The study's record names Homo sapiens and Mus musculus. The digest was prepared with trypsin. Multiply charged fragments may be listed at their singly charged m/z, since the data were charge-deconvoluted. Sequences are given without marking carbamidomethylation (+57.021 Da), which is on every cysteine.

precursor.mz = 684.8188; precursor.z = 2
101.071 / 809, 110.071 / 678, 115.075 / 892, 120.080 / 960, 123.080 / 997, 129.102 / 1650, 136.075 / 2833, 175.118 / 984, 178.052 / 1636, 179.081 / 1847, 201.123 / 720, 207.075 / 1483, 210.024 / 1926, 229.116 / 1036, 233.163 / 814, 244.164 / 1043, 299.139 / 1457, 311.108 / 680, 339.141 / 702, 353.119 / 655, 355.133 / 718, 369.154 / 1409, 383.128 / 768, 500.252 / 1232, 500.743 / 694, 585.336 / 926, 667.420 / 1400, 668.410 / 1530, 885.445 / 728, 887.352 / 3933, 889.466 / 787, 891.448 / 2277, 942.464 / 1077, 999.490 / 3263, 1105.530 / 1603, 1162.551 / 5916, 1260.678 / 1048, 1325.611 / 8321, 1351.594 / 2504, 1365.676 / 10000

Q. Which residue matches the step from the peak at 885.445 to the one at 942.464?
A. Gap of 57.019 observed, consistent with residue mass 57.021 for glycine (G).

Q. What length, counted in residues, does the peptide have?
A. 13 residues.

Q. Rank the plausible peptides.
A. {"[+43.0058]-YYGGGNEGGRAPK": "85%"}

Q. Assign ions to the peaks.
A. 129.102: y1-H2O | 136.075: Y immonium | 179.081: a1 | 207.075: b1 | 244.164: y2 | 500.252: y11++ | 585.336: y6 | 885.445: y9 | 942.464: y10 | 999.490: y11 | 1162.551: y12

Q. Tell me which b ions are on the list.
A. b1.

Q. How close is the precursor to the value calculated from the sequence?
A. Theoretical m/z 684.8182; mass error +0.9 ppm.

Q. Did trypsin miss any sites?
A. n = 1; after R10.

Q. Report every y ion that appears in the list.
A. y2, y6, y9, y10, y11 and y12.